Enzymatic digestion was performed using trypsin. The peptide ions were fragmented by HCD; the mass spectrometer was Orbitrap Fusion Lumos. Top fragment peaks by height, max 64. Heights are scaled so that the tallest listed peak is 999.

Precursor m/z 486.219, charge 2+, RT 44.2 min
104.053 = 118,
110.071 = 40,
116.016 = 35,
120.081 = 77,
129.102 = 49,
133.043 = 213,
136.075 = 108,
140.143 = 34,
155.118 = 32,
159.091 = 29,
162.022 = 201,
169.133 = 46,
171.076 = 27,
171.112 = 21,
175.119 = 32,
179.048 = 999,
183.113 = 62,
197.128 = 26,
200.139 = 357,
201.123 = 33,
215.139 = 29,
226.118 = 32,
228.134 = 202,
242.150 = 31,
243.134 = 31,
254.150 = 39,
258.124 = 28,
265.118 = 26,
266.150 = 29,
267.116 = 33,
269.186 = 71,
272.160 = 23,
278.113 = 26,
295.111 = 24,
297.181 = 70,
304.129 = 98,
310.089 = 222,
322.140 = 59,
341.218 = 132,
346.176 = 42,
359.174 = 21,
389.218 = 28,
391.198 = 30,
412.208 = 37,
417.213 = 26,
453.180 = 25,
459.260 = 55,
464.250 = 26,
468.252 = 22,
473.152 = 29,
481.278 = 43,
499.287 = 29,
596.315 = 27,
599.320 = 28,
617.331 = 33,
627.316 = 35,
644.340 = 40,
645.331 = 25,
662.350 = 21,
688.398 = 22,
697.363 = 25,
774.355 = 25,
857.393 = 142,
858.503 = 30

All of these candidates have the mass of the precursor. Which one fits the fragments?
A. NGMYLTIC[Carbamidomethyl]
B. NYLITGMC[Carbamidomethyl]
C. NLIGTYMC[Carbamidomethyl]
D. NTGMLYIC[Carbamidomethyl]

C
b and y ions that find a matching peak: 2 for A, 6 for B, 8 for C and 2 for D.

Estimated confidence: 0.99
Peaks accounted for:
104.053 immonium M
133.043 immonium C(cam)
136.075 immonium Y
171.112 internal IG
179.048 y1
200.139 a2
228.134 b2
254.150 internal IGT-18
265.118 internal TY
267.116 internal YM-28
272.160 internal IGT
295.111 internal YM
304.129 internal GTY-18
310.089 y2
322.140 internal GTY
341.218 b3
453.180 internal GTYM
473.152 y3
481.278 b5-18
499.287 b5
644.340 b6-18
662.350 b6
857.393 y7